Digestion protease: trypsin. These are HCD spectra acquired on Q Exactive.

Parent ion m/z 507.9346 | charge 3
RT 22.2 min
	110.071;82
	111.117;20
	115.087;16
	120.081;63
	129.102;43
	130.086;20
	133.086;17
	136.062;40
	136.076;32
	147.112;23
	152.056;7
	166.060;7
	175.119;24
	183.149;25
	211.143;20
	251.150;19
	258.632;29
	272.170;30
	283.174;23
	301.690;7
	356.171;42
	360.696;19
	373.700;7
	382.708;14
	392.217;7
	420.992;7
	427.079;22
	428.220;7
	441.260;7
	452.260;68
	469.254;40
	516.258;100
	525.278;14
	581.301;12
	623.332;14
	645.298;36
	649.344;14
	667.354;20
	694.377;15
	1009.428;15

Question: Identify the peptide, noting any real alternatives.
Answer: FAHLPTPLEPM(+15.99)PR (prob. 0.99)

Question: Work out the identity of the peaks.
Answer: 110.071 = H immonium, 120.081 = F immonium, 175.119 = y1, 183.149 = int. LP-CO, 211.143 = int. LP, 251.150 = int. HL, 258.632 = y4 2+, 272.170 = y2, 356.171 = b3, 373.700 = b7-H2O 2+, 382.708 = b7 2+, 428.220 = y7 2+, 441.260 = a4, 452.260 = y4-CH4SO, 469.254 = b4, 516.258 = y4, 581.301 = y5-CH4SO, 645.298 = y5, 649.344 = b6-H2O, 667.354 = b6

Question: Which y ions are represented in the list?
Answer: y1, y2, y4, y5 and y7.